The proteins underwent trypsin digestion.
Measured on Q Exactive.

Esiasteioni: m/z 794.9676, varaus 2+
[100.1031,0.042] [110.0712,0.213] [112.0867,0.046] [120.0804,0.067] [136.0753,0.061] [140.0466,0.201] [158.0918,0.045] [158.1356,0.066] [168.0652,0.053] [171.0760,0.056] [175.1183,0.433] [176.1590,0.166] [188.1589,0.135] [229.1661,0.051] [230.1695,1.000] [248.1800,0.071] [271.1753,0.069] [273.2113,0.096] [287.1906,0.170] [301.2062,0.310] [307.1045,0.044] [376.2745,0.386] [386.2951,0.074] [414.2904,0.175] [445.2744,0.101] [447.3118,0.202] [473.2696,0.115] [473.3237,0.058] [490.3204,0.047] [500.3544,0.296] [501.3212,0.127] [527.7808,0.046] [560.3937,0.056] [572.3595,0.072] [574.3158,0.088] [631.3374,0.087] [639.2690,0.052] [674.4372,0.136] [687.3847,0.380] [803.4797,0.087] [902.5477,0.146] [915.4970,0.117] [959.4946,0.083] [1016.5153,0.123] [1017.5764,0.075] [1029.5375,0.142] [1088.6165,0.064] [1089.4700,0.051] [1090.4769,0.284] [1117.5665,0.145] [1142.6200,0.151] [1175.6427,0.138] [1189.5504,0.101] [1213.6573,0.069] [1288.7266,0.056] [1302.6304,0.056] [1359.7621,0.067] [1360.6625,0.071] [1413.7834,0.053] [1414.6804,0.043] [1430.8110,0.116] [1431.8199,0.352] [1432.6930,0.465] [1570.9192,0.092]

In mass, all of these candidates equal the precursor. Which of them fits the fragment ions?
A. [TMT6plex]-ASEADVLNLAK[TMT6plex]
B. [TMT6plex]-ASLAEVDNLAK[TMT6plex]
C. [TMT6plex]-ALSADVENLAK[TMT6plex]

Pick C, [TMT6plex]-ALSADVENLAK[TMT6plex]. Matched ions (b and y): 11 for A, 14 for B and 19 for C.

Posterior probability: 0.99
Fragment annotation:
230.17,whole tag
273.21,a1
301.21,b1
376.27,y1
386.30,a2
414.29,b2
447.31,y2
473.32,a3
501.32,b3
560.39,y3
572.36,b4
674.44,y4
687.38,b5
803.48,y5
902.55,y6
915.50,b7
1017.58,y7
1029.54,b8
1088.62,y8
1142.62,b9
1175.64,y9
1213.66,b10
1288.73,y10